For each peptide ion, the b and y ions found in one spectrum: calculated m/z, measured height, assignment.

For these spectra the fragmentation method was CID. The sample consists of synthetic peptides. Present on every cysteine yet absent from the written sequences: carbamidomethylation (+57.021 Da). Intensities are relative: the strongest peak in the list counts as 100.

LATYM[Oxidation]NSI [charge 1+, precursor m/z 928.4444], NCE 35
333.177 3 y3
449.239 4 b4
480.212 47 y4
596.275 42 b5
643.276 42 y5
710.318 49 b6
744.323 100 y6
797.350 95 b7
815.360 22 y7

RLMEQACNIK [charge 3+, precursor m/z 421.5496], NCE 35
130.602 3 y2 2+
147.113 7 y1
201.120 5 b3 2+
260.197 5 y2
265.641 8 b4 2+
267.639 10 y4 2+
270.192 18 b2
303.157 26 y5 2+
329.671 92 b5 2+
365.189 100 b6 2+
367.187 36 y6 2+
374.240 13 y3
401.233 52 b3
431.708 5 y7 2+
445.205 7 b7 2+
497.228 5 y8 2+
502.226 5 b8 2+
530.276 46 b4
534.270 95 y4
558.768 25 b9 2+
605.308 98 y5
658.334 33 b5
729.371 10 b6
733.366 8 y6

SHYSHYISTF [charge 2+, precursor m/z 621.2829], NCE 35
225.098 18 b2
267.134 19 y2
306.630 2 b5 2+
354.166 14 y3
388.162 19 b3
427.706 2 y7 2+
444.704 39 b7 2+
467.250 2 y4
475.194 7 b4
488.220 22 b8 2+
509.237 1 y8 2+
538.743 47 b9 2+
577.767 5 y9 2+
612.253 100 b5
767.372 3 y6
775.316 23 b6
854.404 11 y7
888.400 89 b7
975.432 24 b8
1017.468 26 y8
1076.480 5 b9

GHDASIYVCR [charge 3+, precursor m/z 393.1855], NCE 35
175.119 5 y1
217.613 16 y3 2+
234.596 2 b5 2+
291.138 16 b6 2+
299.144 100 y4 2+
335.150 42 y2
355.686 9 y5 2+
372.669 39 b7 2+
381.152 7 b4
399.202 2 y6 2+
422.203 19 b8 2+
434.218 69 y3
468.184 10 b5
492.234 1 y8 2+
502.219 5 b9 2+
560.764 1 y9 2+
581.268 48 b6
597.281 41 y4
744.331 12 b7

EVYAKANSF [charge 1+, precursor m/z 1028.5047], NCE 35
392.182 17 b3
438.198 2 y4
463.219 30 b4
566.293 63 y5
591.314 34 b5
637.330 36 y6
662.351 98 b6
776.394 60 b7
800.394 93 y7
863.426 100 b8
899.462 17 y8

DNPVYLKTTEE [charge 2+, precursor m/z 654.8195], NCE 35
230.077 5 b2
277.103 2 y2
327.130 3 b3
378.151 1 y3
426.198 14 b4
479.198 4 y4
540.285 100 y9 2+
581.293 12 b10 2+
589.262 15 b5
597.306 6 y10 2+
607.293 23 y5
702.346 15 b6
720.377 29 y6
830.441 2 b7
883.441 45 y7
931.488 2 b8
982.509 4 y8
1032.536 8 b9
1079.562 18 y9
1161.579 8 b10

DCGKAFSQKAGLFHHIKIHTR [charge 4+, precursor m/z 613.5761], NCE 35
276.167 6 y2
327.706 3 y5 2+
333.086 3 b3
384.248 6 y6 2+
413.226 6 y3
452.777 19 y7 2+
453.598 10 y11 3+
461.181 3 b4
477.277 12 y12 3+
511.740 4 b9 2+
519.976 10 y13 3+
521.307 9 y8 2+
526.310 19 y4
532.218 6 b5
547.258 16 b10 2+
562.272 14 b15 3+
562.662 13 y14 3+
575.769 13 b11 2+
591.673 22 y15 3+
594.841 22 y9 2+
599.967 42 b16 3+
632.311 3 b12 2+
640.695 9 y16 3+
642.665 6 b17 3+
651.383 9 y10 2+
654.405 41 y5
664.374 29 y17 3+
679.287 7 b6
679.894 67 y11 2+
705.845 6 b13 2+
707.073 10 y18 3+
715.412 100 y12 2+
726.080 97 y19 3+
759.729 10 b20 3+
766.319 12 b7
767.489 23 y6
774.375 33 b14 2+
779.460 25 y13 2+
842.904 7 b15 2+
843.489 6 y14 2+
887.005 6 y15 2+
894.377 10 b8
899.446 4 b16 2+
904.548 7 y7
960.539 3 y16 2+
1022.472 3 b9

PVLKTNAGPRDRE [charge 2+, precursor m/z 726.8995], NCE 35
304.162 37 y2
310.213 7 b3
400.704 4 y7 2+
419.188 7 y3
438.307 5 b4
439.758 1 b9 2+
508.249 4 y9 2+
517.809 1 b10 2+
539.355 2 b5
572.297 8 y10 2+
628.839 6 y11 2+
653.398 100 b6
672.342 2 y5
678.373 8 y12 2+
781.457 2 b8
800.401 2 y7
914.444 2 y8
1015.492 4 y9
1034.611 10 b10
1143.587 2 y10
1149.637 64 b11

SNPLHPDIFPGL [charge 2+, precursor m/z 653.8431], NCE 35
286.176 46 y3
412.219 1 b4
433.245 14 y4
549.278 16 b5
553.306 11 y10 2+
559.785 11 b10 2+
588.296 11 b11 2+
610.327 1 y11 2+
758.408 16 y7
874.442 16 b8
895.467 3 y8
1021.510 100 b9
1105.604 7 y10

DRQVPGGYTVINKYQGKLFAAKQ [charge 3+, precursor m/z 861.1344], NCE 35
275.171 10 y2
346.208 10 y3
400.194 10 b3
417.246 10 y4
487.738 14 b9 2+
499.262 48 b4
537.272 10 b10 2+
564.314 14 y5
577.322 10 y10 2+
593.814 5 b11 2+
641.369 10 y11 2+
677.398 14 y6
698.391 14 y12 2+
710.358 10 b7
714.883 14 b13 2+
754.933 10 y13 2+
796.415 48 b14 2+
804.467 14 y14 2+
805.493 14 y7
873.421 14 b8
936.523 5 y16 2+
953.003 38 b17 2+
974.469 38 b9
990.573 19 y9
1009.545 33 b18 2+
1042.070 29 y19 2+
1073.537 57 b10
1083.079 62 b19 2+
1091.605 5 y20 2+
1118.597 71 b20 2+
1153.636 100 y10
1155.634 33 y21 2+
1186.621 48 b11
1218.163 29 b22 2+
1281.731 10 y11
1300.664 24 b12
1395.774 14 y12
1428.759 10 b13

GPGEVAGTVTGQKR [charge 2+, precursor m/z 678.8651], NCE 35
212.103 2 b3
303.214 4 y2
341.146 13 b4
395.233 5 y7 2+
423.743 2 y8 2+
431.272 3 y3
440.214 10 b5
459.262 3 y9 2+
488.294 16 y4
508.796 14 y10 2+
511.251 11 b6
568.273 4 b7
573.317 10 y11 2+
589.342 33 y5
601.828 14 y12 2+
650.354 8 y13 2+
669.320 52 b8
688.410 22 y6
768.389 3 b9
789.458 19 y7
846.479 94 y8
869.436 2 b10
917.516 100 y9
1016.585 37 y10
1054.516 2 b12
1145.627 2 y11
1182.611 10 b13
1202.649 6 y12

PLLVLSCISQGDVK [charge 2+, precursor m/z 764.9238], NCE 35
246.181 7 y2
324.228 28 b3
361.208 3 y3
418.230 13 y4
423.297 30 b4
536.381 28 b5
546.288 11 y5
553.779 4 y10 2+
623.413 17 b6
633.320 45 y6
659.855 7 y12 2+
716.397 2 y13 2+
746.404 22 y7
783.443 7 b7
896.527 21 b8
906.435 38 y8
983.559 10 b9
993.467 100 y9
1106.551 76 y10
1111.618 10 b10
1168.639 5 b11
1205.620 32 y11
1283.666 19 b12
1318.703 19 y12
1382.735 10 b13

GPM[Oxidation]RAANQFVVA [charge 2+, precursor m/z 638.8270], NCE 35
189.123 2 y2
288.192 2 y3
421.701 2 b8 2+
435.260 3 y4
458.218 5 b4
488.272 1 y9 2+
495.235 16 b9 2+
529.255 4 b5
544.769 93 b10 2+
563.319 5 y5
594.303 100 b11 2+
600.292 8 b6
610.316 4 y11 2+
677.362 2 y6
714.335 5 b7
748.399 2 y7
819.436 3 y8
842.394 10 b8
989.462 9 b9
1088.531 19 b10